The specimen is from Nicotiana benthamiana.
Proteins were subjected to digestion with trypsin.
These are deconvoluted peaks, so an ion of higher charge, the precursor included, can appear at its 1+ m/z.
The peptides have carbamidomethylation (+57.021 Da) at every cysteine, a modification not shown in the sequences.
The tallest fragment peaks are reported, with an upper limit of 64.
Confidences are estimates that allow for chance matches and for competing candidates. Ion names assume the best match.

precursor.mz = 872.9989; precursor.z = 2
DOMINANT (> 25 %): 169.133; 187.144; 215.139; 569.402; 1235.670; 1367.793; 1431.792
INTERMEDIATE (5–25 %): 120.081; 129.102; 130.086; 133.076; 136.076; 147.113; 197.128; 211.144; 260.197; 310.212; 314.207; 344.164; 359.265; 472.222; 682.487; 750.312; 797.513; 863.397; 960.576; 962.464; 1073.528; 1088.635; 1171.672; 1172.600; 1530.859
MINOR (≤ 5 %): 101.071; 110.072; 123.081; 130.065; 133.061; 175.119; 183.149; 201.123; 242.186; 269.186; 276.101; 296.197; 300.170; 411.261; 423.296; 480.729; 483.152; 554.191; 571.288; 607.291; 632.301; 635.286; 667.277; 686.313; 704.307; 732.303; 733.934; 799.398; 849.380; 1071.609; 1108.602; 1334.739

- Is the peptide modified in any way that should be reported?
  Yes, the following: oxidation on M6.

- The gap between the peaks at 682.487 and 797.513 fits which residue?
  The gap amounts to 115.026; the matching residue is aspartate (D) at residue mass 115.027.

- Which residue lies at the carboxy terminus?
  K = lysine.

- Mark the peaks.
  101.071 [Q immonium], 129.102 [y1-H2O], 130.086 [y1-NH3], 136.076 [Y immonium], 147.113 [y1], 183.149 [int. IP-CO], 187.144 [a2], 197.128 [b2-H2O], 211.144 [int. IP], 215.139 [b2], 242.186 [y2-H2O], 260.197 [y2], 276.101 [int. M[+15.9949]Q], 296.197 [b3-H2O], 310.212 [int. IVP], 314.207 [b3], 344.164 [int. PVM[+15.9949]], 359.265 [y3], 411.261 [b4], 423.296 [int. IPIV], 472.222 [int. PVM[+15.9949]Q], 554.191 [int. M[+15.9949]QYD], 569.402 [y5], 635.286 [int. PVM[+15.9949]QY], 682.487 [y6], 750.312 [int. PVM[+15.9949]QYD], 797.513 [y7], 960.576 [y8], 1071.609 [y9-NH3], 1088.635 [y9], 1171.672 [y10-CH4SO], 1235.670 [y10], 1334.739 [y11], 1367.793 [y12-CH4SO], 1431.792 [y12], 1530.859 [y13]

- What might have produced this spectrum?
  TIVPVM[+15.9949]QYDIPIVIK 0.99

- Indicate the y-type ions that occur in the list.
  y1, y2, y3, y5, y6, y7, y8, y9, y10, y11, y12 and y13.

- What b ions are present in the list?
  b2, b3 and b4.